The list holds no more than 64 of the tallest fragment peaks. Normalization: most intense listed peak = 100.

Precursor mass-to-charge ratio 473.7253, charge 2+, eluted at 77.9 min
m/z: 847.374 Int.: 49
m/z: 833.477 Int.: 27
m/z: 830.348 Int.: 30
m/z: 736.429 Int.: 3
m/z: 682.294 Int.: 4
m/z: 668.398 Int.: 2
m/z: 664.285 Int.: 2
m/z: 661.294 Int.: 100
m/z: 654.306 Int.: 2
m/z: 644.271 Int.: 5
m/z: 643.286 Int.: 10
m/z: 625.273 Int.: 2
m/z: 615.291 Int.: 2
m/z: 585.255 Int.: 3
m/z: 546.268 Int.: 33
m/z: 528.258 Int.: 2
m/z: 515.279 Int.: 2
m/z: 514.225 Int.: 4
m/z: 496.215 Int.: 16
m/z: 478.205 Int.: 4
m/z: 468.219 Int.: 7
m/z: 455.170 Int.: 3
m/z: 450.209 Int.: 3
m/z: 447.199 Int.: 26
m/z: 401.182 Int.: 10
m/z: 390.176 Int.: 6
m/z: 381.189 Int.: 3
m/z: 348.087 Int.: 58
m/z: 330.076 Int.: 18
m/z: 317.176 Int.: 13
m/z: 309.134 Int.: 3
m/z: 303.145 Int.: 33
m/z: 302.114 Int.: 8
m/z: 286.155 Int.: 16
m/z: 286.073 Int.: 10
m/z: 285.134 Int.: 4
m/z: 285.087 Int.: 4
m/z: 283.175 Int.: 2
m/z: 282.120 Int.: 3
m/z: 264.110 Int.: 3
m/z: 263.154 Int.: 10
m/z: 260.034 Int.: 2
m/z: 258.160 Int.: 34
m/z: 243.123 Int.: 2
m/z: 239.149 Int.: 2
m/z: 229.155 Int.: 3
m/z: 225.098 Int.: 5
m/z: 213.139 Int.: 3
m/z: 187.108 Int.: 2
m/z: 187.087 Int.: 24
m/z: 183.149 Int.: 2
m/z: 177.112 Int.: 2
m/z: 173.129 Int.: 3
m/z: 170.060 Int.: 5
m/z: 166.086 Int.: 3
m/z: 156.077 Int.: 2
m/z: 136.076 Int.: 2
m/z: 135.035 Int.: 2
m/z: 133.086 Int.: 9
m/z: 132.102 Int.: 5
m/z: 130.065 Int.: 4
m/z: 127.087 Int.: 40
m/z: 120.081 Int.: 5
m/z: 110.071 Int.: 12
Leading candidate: VWDVGSHF
Posterior probability: 0.99
Molecular formula: C45H59N11O12
Intensity explained: 51%
Backbone bonds with an ion: 7 of 7
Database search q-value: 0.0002
Protein: ADP-ribosylation factor-like protein 17 (ARL17A, Q8IVW1)
Residues: 65-72
Protein's organism: Homo sapiens
Order not shown by the fragments: none
Matched peaks: 661.294 -> y6 | 847.374 -> y7 | 258.160 -> a2 | 546.268 -> y5 | 303.145 -> y2 | 447.199 -> y4 | 286.155 -> b2 | 110.071 -> Imm-H | 401.182 -> b3 | 643.286 -> y6-H2O | 302.114 -> internal WD | 390.176 -> y3 | 225.098 -> internal SH | 120.081 -> Imm-F | 285.134 -> y2-H2O | 282.120 -> internal GSH | 166.086 -> y1 | 381.189 -> internal VGSH | 264.110 -> internal GSH-H2O | 528.258 -> y5-H2O

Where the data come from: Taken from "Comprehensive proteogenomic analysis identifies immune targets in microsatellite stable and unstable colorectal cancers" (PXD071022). Taxonomy: Homo sapiens. Sample conditions: material: primary tumor tissue (rectum); clinical group: rectum adenocarcinoma; extract: HLA class I peptides (W6/32 immunoprecipitation). Take into account that no protease digestion was applied to these peptides. The experiment used Orbitrap Ascend as its mass spectrometer.